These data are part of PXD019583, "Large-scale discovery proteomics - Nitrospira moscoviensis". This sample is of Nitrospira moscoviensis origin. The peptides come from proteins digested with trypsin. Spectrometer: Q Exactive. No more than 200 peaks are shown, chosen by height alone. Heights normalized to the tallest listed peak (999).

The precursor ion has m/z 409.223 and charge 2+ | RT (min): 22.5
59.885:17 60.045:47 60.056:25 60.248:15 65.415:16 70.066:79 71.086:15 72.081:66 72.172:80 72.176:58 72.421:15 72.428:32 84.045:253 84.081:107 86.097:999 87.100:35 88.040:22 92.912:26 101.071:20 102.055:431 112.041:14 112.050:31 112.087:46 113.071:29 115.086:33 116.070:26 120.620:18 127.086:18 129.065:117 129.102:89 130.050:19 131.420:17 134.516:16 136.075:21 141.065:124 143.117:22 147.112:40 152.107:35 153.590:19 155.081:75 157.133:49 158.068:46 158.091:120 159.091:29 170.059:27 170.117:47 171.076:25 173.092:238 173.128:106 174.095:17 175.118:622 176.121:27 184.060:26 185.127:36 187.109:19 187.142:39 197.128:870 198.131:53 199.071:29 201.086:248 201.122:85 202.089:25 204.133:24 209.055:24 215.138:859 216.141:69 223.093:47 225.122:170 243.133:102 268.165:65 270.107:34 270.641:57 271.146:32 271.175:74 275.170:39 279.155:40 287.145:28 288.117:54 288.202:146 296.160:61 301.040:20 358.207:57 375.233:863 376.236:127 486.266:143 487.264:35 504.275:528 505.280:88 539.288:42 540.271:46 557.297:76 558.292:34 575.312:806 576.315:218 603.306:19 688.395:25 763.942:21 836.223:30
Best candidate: ELAESLR
P(correct): 0.99
Mods: none
Protein match: Chromosome partition protein Smc (smc, A0A0K2G869)
Position in protein: 733-739
Precursor neutral mass: 816.431 Da
Order taken from the database: none
What each peak is:
m/z 60.05: imm(S)
m/z 84.05: imm(E-H2O)
m/z 86.10: imm(L/I)
m/z 87.10: imm(L/I) M+1
m/z 102.06: a1
m/z 112.09: imm(R-NH3)
m/z 157.13: int LA-CO
m/z 158.09: y1-NH3
m/z 173.09: int AE-CO
m/z 173.13: int SL-CO
m/z 174.10: int AE-CO M+1
m/z 175.12: y1
m/z 176.12: y1 M+1
m/z 185.13: int LA
m/z 201.09: int AE
m/z 201.12: int SL
m/z 202.09: int AE M+1
m/z 215.14: a2
m/z 216.14: a2 M+1
m/z 225.12: b2-H2O
m/z 243.13: b2
m/z 270.11: int AES-H2O
m/z 271.18: y2-NH3
m/z 279.16: y5-H2O++
m/z 288.12: int AES
m/z 288.20: y2
m/z 296.16: b3-H2O
m/z 358.21: y3-NH3
m/z 375.23: y3
m/z 376.24: y3 M+1
m/z 486.27: y4-H2O
m/z 504.28: y4
m/z 505.28: y4 M+1
m/z 557.30: y5-H2O
m/z 575.31: y5
m/z 576.32: y5 M+1
m/z 688.40: y6